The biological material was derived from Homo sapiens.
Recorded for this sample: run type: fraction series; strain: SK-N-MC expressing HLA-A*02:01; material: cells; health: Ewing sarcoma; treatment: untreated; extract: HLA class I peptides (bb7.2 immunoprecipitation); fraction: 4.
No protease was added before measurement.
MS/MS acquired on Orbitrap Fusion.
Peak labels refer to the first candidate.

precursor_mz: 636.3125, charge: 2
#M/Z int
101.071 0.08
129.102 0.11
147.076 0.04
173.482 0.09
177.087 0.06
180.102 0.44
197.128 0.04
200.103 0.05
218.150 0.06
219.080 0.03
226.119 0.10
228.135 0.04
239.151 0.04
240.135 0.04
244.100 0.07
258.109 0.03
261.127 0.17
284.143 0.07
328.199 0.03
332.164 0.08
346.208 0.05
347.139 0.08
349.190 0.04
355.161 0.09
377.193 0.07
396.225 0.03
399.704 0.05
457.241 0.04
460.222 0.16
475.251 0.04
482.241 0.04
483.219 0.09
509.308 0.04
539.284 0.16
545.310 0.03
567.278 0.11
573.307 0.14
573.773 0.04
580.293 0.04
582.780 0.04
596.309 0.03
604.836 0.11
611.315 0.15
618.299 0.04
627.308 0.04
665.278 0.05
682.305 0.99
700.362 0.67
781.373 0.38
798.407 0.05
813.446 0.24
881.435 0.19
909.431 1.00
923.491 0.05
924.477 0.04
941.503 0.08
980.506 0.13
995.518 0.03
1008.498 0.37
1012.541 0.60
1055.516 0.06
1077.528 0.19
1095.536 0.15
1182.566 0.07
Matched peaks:
- 177.087: y2+ +SA
- 567.278: b4+
- 682.305: b5+ +D
- 781.373: b6+ +V
- 909.431: b7+ +Q
- 1008.498: b8+ +V
- 1095.536: b9+ +S
- 1182.566: b10+ +S
- 665.278: b5-NH3+
- 1077.528: b9-H2O+
- 582.780: b10-H2O++
- 539.284: a4+
- 881.435: a7+
- 980.506: a8+
- 627.308: parent-H2O++
- 101.071: immonium Q
Peptide: RSWHDVQVSSA
Certainty: 99%
Lower-ranked matches: -
Monoisotopic mass: 1270.6054 Da
Mass error: +3.9 ppm
Share of listed intensity explained: 46%
Bond coverage: 7 of 10
Protein match: Tumor protein D54 (TPD52L2, O43399)
Taxon: Homo sapiens
Neutral mass: 1270.610 Da
Residues whose order the peaks leave open: R1-H4
Another precursor seems to contribute: IM[Oxidation]AQLPQEQKA, charge 2, m/z 636.84; its peaks: y2+ 218.150, b2+ 261.127, b3+ 332.164, y3+ 346.208, b4+ 460.222, y4+ 475.251, b5+ 573.307, y6+ 700.362, y7+ 813.446, y8+ 941.503, y9+ 1012.541, b9+ 1055.516